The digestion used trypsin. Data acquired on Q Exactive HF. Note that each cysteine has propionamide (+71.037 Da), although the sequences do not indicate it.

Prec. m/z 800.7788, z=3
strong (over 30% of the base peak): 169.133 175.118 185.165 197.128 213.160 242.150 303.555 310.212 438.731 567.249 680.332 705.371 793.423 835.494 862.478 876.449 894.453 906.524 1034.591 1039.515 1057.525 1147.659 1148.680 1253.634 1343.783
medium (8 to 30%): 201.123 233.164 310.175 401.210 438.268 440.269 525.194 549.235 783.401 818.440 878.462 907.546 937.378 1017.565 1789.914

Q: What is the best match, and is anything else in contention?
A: HN(+0.98)GTVGLLTYPVLQAADILLYK
ID confidence: high
Competing matches: none in contention

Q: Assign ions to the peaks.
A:
169.133  int PV-CO
185.165  int VL-CO
197.128  int PV
201.123  int TV
213.160  int VL
242.150  int LQ
310.175  y2
310.212  int PVL
438.268  int PVLQ
438.731  b9-H2O^2
549.235  b6-H2O
567.249  b6
680.332  b7
793.423  b8
835.494  y7
876.449  b17^2
894.453  b9
906.524  y8
1017.565  y9-NH3
1034.591  y9
1039.515  b10-H2O
1057.525  b10
1147.659  y10
1253.634  b12
1343.783  y12

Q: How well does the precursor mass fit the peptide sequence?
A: The mass error is +1.9 ppm, as the calculated m/z is 800.7773.